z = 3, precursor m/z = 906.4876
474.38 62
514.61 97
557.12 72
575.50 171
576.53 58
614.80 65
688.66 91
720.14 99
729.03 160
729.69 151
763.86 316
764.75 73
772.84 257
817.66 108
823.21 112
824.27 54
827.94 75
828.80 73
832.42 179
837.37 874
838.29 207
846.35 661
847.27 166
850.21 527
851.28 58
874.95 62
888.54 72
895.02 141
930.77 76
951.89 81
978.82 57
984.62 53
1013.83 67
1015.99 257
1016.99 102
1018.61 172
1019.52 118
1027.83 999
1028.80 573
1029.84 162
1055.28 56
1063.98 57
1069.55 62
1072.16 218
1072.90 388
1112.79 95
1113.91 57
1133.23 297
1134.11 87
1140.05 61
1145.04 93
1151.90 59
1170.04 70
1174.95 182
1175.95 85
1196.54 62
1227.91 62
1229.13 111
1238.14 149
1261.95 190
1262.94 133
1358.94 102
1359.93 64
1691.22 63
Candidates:
  LNVLHWHIVDTQSFPLEIPSFPK [99%]
PTMs: none
Calculated mass: 2716.4377 Da
Bonds covered: 13 of 22
Observed mass: 2716.441 Da
Order taken from the database: L1-V3, H5-I8, T11-Q12, P19-F21, P22-K23
Annotation:
* 514.61 = y9++
* 557.12 = b9++
* 575.50 = y5
* 576.53 = y5 iso1
* 614.80 = b10++
* 688.66 = y6
* 720.14 = b12-H2O++
* 729.03 = b12++
* 763.86 = b13-H2O++
* 772.84 = b13++
* 817.66 = y7
* 837.37 = b14-H2O++
* 846.35 = b14++
* 930.77 = y8
* 1013.83 = b8
* 1015.99 = b17++
* 1027.83 = y9
* 1028.80 = y9 iso1
* 1072.16 = b18++
* 1112.79 = b9
* 1113.91 = b9 iso1
* 1140.05 = y19++
* 1174.95 = y10
* 1175.95 = y10 iso1
* 1196.54 = y20++
* 1227.91 = b10
* 1229.13 = b21-H2O++
* 1238.14 = b21++
* 1261.95 = y11
* 1262.94 = y11 iso1
* 1691.22 = b14

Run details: Source species: Selaginella moellendorffii. Experimental condition: run type: fraction series; material: green tissue; extract: native protein extract, size exclusion chromatography; fraction: SEC fraction 26. Proteins were digested with trypsin. Which instrument? Orbitrap Fusion Lumos. The fragment scans are low resolution (about ±0.5 m/z).